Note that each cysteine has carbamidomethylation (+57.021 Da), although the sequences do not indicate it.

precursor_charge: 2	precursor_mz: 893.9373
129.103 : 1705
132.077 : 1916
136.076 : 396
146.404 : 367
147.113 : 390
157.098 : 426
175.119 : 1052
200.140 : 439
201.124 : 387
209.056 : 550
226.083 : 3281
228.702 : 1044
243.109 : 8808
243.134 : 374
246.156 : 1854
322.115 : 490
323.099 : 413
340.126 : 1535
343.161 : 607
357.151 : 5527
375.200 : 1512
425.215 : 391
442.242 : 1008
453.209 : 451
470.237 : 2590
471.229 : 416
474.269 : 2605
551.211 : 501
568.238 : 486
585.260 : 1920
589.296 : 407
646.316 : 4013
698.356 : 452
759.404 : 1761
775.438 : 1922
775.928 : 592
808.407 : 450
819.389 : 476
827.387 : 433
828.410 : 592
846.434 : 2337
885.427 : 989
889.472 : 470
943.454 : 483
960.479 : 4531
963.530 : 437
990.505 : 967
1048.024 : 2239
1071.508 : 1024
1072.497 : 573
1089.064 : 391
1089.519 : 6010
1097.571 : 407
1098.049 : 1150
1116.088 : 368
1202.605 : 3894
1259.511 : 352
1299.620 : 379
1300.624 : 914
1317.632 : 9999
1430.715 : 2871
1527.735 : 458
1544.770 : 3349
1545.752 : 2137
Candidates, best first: {"NQNIN(deam)LENSLGDVEAR": "99%"}
Mods: deamidation on N5; Chemical formula: C72H119N23O30; Theoretical neutral mass: 1785.8493 Da; Intensity explained: 77%; Bond coverage: 14 of 15; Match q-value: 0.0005; From protein: Keratin, type I cytoskeletal 18 (Krt18, P05784); Location: 308-323; Protein's organism: Mus musculus; Observed mass: 1785.860 Da; Stretches of unproven order: N1-Q2
Identified fragments:
175.119 y1
201.124 SL internal
226.083 b2-NH3
243.109 b2
243.134 LE internal
246.156 y2
340.126 b3-NH3
343.161 NIN(deam) internal
357.151 b3
375.200 y3
442.242 a4
453.209 b4-NH3
470.237 b4
474.269 y4
568.238 b5-NH3
585.260 b5
589.296 y5
646.316 y6
759.404 y7
827.387 b7
846.434 y8
885.427 prec-NH3^2+
943.454 y9-NH3
960.479 y9
1071.508 y10-H2O
1072.497 y10-NH3
1089.519 y10
1202.605 y11
1299.620 y12-H2O
1317.632 y12
1430.715 y13
1527.735 y14-NH3
1544.770 y14

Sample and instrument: Sample: Mus musculus. Sample details: material: primary hepatocytes; genotype: liver-specific Cluh knockout. The digest was prepared with trypsin. Precursors were fragmented using HCD; instrument: Q Exactive.